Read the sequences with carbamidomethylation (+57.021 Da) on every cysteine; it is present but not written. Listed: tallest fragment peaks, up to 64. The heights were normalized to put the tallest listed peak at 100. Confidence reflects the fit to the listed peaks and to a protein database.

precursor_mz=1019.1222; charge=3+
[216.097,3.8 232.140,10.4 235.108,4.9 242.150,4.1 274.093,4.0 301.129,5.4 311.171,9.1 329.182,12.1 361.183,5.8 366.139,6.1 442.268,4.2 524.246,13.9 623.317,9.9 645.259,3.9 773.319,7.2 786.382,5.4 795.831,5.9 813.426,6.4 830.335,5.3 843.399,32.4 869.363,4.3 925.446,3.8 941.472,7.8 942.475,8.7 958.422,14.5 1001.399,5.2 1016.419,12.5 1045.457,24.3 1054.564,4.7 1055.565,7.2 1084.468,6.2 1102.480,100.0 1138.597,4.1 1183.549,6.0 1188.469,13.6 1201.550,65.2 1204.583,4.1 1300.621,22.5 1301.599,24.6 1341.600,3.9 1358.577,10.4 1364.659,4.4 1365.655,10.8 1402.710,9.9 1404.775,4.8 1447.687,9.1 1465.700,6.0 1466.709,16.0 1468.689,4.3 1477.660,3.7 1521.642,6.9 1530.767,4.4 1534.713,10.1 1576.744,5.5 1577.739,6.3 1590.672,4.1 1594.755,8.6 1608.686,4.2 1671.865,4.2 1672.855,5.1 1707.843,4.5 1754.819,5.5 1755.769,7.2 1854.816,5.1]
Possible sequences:
* YHQDTQGWGDIGYSFVVGSDGYVYEGR	0.99
PTMs: none; Calculated mass: 3054.3420 Da; Mass error: +0.9 ppm; Backbone bonds with an ion: 21 of 26; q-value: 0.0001; Protein: N-acetylmuramoyl-L-alanine amidase (PGLYRP2, Q96PD5); Protein positions: 435-461; Species: Homo sapiens
Fragment ions:
  1102.480 y10
  1201.550 y11
  843.399 y7
  1045.457 y9
  1300.621 y12
  958.422 y8
  524.246 y4
  1188.469 b10
  1016.419 b8
  1358.577 b12
  232.140 y2
  1534.713 y14
  623.317 y5
  1447.687 y13
  773.319 b6
  1521.642 b13
  1084.468 y10-H2O
  1183.549 y11-H2O
  795.831 b14-H2O^2
  361.183 y3
  1754.819 y16
  786.382 y6
  301.129 b2
  830.335 b7
  1854.816 b16
  235.108 internal SF
  869.363 b15-H2O^2
  1608.686 b14
  1590.672 b14-H2O
  645.259 b5
  925.446 y17-H2O^2

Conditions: The sample was obtained from Homo sapiens. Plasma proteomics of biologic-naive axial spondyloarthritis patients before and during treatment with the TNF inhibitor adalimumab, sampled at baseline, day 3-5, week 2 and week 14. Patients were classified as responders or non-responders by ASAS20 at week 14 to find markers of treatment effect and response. Recorded for this sample: material: depleted plasma; treatment: adalimumab; clinical group: axial spondyloarthritis, non-responder. Cleavage enzyme: trypsin. Spectrometer: Q Exactive HF.